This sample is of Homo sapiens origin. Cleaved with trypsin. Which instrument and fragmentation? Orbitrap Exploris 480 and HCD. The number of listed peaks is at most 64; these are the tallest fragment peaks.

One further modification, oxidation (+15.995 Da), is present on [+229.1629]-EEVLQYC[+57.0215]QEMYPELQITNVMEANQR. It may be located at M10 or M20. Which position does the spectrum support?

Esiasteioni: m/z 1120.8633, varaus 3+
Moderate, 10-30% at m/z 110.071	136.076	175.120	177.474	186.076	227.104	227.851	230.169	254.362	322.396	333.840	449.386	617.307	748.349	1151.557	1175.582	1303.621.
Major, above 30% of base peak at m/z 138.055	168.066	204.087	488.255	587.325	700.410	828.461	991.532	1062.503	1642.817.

The modification must be on M10, not on M20, to fit y6 at 748.349, y9 at 1062.503 and y14 at 1642.817. Site: M10. Peptide: [+229.1629]-EEVLQYC[+57.0215]QEM[+15.9949]YPELQITNVMEANQR.

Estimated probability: 99%
Fragment assignments:
imm Y 136.076
y1 175.120
internal PE 227.104
tag ion 230.169
b2 488.255
b3 587.325
y5 617.307
b4 700.410
y6 748.349
b5 828.461
b6 991.532
y9 1062.503
b7 1151.557
y10 1175.582
y11 1303.621
y14 1642.817